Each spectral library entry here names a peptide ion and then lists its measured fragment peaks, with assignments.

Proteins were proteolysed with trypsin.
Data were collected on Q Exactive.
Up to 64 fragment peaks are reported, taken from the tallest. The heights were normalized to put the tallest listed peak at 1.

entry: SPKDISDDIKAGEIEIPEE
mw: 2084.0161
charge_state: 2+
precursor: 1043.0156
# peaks
127.04: 0.075; 129.10: 0.154; 157.10: 0.099 [a2]; 169.05: 0.045; 185.09: 0.079 [b2]; 187.06: 0.058;
199.11: 0.314 [int PE-CO]; 201.12: 0.026 [int IS]; 205.07: 0.022; 215.14: 0.034 [int EI-CO]; 226.12: 0.034; 226.15: 0.079 [int PK];
227.10: 0.668 [int PE]; 229.07: 0.037; 241.08: 0.047; 243.13: 0.061 [int EI]; 244.13: 0.035 [int KD]; 258.11: 0.057 [int AGE];
259.09: 0.247 [y2-H2O]; 277.10: 0.101 [y2]; 295.18: 0.050 [b3-H2O]; 300.16: 0.035 [int GEI]; 313.19: 0.064 [b3]; 318.09: 0.028 [int SDD];
341.18: 0.032 [int PKD]; 356.15: 0.077 [y3-H2O]; 371.19: 0.027 [int AGEI]; 374.16: 1.000 [y3]; 386.20: 0.027 [int KAGE]; 410.20: 0.030 [b4-H2O];
428.21: 0.161 [b4]; 429.21: 0.044; 431.18: 0.028 [int DISD]; 487.24: 0.072 [y4]; 499.29: 0.052; 500.23: 0.043;
513.30: 0.040 [a5]; 523.29: 0.021 [b5-H2O]; 541.30: 0.132 [b5]; 610.32: 0.028 [b6-H2O]; 613.31: 0.026; 628.33: 0.114 [b6];
656.32: 0.022 [int PKDISD]; 678.84: 0.024 [b13^2+]; 721.38: 0.023; 735.38: 0.022 [b14^2+]; 741.41: 0.103; 743.36: 0.061 [b7];
787.38: 0.026; 799.90: 0.034 [b15^2+]; 840.38: 0.030 [b8-H2O]; 854.51: 0.024; 856.44: 0.029 [b16^2+]; 858.38: 0.096 [b8];
943.47: 0.026 [a9]; 953.46: 0.032 [b9-H2O]; 971.47: 0.140 [b9]; 988.49: 0.027; 1099.56: 0.035 [b10]; 1170.60: 0.026 [b11];
1171.59: 0.042; 1356.66: 0.023 [b13]; 1598.79: 0.041 [b15]; 1711.87: 0.055 [b16]
END
P(correct): 99%

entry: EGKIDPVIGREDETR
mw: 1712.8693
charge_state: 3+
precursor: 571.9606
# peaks
120.08: 0.055; 129.10: 1.000; 130.05: 0.125; 136.08: 0.057; 143.12: 0.110; 147.08: 0.100;
147.11: 0.041; 155.08: 0.057; 158.09: 0.051 [y1-NH3]; 159.08: 0.048 [a2]; 159.11: 0.047; 169.06: 0.040 [b2-H2O];
169.10: 0.042; 169.13: 0.090; 170.04: 0.069; 171.11: 0.093; 173.09: 0.194; 175.12: 0.214 [y1];
186.12: 0.113; 187.07: 0.123 [b2]; 187.11: 0.099; 189.07: 0.058; 197.13: 0.096; 199.11: 0.047;
201.09: 0.073; 201.12: 0.042; 202.08: 0.074; 204.10: 0.057; 215.14: 0.049; 216.73: 0.115;
217.08: 0.038; 226.12: 0.052; 240.13: 0.038; 258.11: 0.041; 274.19: 0.066; 276.17: 0.274 [y2];
289.16: 0.043; 297.16: 0.048 [b3-H2O]; 382.24: 0.049; 392.23: 0.051; 405.21: 0.107 [y3]; 410.24: 0.078 [b4-H2O];
518.27: 0.076; 523.26: 0.078; 525.26: 0.081 [b5-H2O]; 544.31: 0.078; 577.79: 0.047 [y10-NH3^2+]; 586.31: 0.767 [y10^2+];
615.34: 0.044; 638.29: 0.046; 643.82: 0.079 [y11^2+]; 700.36: 0.083 [y12^2+]; 754.32: 0.039; 761.35: 0.104;
767.40: 0.112; 801.40: 0.046; 824.35: 0.073; 845.37: 0.065 [y7-NH3]; 862.40: 0.178 [y7]; 896.45: 0.092;
958.46: 0.056 [y8-NH3]; 1010.41: 0.042; 1011.43: 0.071; 1032.51: 0.072
END
P(correct): 90%

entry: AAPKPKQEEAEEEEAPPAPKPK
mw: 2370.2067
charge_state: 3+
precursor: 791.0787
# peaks
129.10: 0.766 [y1-H2O]; 136.06: 0.042; 141.10: 0.052; 143.08: 0.096 [b2]; 147.11: 0.057 [y1]; 169.10: 0.088;
173.09: 0.047; 173.13: 0.054; 175.12: 0.085; 195.11: 0.051; 201.09: 0.112; 213.09: 0.041;
226.12: 0.046; 226.15: 0.999 [y2-H2O]; 231.10: 0.062; 240.13: 0.039 [b3]; 241.08: 0.138; 244.17: 0.343 [y2];
259.09: 0.136; 266.15: 0.109 [int APP]; 297.19: 0.058 [b6^2+]; 312.12: 0.062 [int EEA-H2O]; 319.21: 0.051 [y6^2+]; 330.13: 0.072 [int EEA];
358.72: 0.051; 367.73: 0.249 [y7^2+]; 370.12: 0.077 [int EEE-H2O]; 388.14: 0.043 [int EEE]; 394.25: 0.039 [int APKP]; 454.75: 0.041;
469.31: 0.286 [y4]; 491.30: 0.252 [int PPAPK]; 519.27: 0.068; 540.35: 0.059 [y5]; 583.79: 0.058; 606.36: 0.067;
610.31: 0.056; 612.30: 0.057 [int PKQEE]; 637.40: 0.273 [y6]; 648.31: 0.067; 683.33: 0.095 [int PKQEEA]; 700.37: 0.055;
712.83: 0.073; 716.45: 0.062; 719.35: 0.046 [b13^2+]; 734.46: 1.000 [y7]; 748.35: 0.055; 775.40: 0.041;
782.39: 0.040; 783.87: 0.043 [b14^2+]; 805.49: 0.178 [y8]; 812.38: 0.080; 837.45: 0.050; 908.48: 0.060;
934.54: 0.083 [y9]; 941.42: 0.071; 1002.50: 0.058 [y18^2+]; 1037.53: 0.063; 1063.58: 0.074 [y10]; 1070.47: 0.051;
1166.58: 0.042; 1192.62: 0.052 [y11]; 1199.51: 0.046; 1270.55: 0.053
END
P(correct): 99%

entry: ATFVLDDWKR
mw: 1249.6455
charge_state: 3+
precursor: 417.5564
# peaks
120.08: 1.000 [imm(F)]; 127.09: 0.064; 129.10: 0.175; 130.07: 0.077; 130.09: 0.018; 132.08: 0.027;
136.08: 0.077; 143.12: 0.019; 145.10: 0.221 [a2]; 147.11: 0.020; 155.08: 0.029 [b2-H2O]; 157.13: 0.017;
158.09: 0.041 [y1-NH3]; 159.09: 0.085 [imm(W)]; 170.06: 0.033; 173.09: 0.114 [b2]; 173.13: 0.031; 175.12: 0.353 [y1];
176.11: 0.016; 183.11: 0.031; 183.15: 0.028; 185.16: 0.149 [int VL-CO]; 187.11: 0.024; 197.13: 0.022;
201.12: 0.053 [int LD-CO]; 203.12: 0.024; 213.16: 0.036 [int VL]; 215.14: 0.025; 217.08: 0.019; 218.60: 0.019;
219.15: 0.459 [int FV-CO]; 221.13: 0.244 [int TF-CO]; 229.12: 0.051 [int LD]; 231.11: 0.069 [int TF-H2O]; 236.64: 0.022 [y3-NH3^2+]; 245.15: 0.041 [y3^2+];
247.14: 0.097 [int FV]; 249.12: 0.079 [int TF]; 249.16: 0.032; 259.11: 0.027; 274.12: 0.019; 286.19: 0.040 [y2-NH3];
298.15: 0.031; 302.15: 0.035 [b3-H2O]; 302.66: 0.029 [y4^2+]; 333.21: 0.018; 344.14: 0.044 [int LDD]; 346.97: 0.016;
348.19: 0.016 [int TFV]; 360.18: 0.050 [y5^2+]; 409.76: 0.022; 466.26: 0.019 [y7^2+]; 472.27: 0.044 [y3-NH3]; 489.29: 0.362 [y3];
502.23: 0.018; 587.29: 0.026 [y4-NH3]; 604.32: 0.301 [y4]; 701.34: 0.025 [y5-H2O]; 702.33: 0.035; 719.35: 0.421 [y5];
814.42: 0.021 [y6-H2O]; 815.41: 0.030 [y6-NH3]; 832.43: 0.425 [y6]; 931.50: 0.068 [y7]
END
P(correct): 99%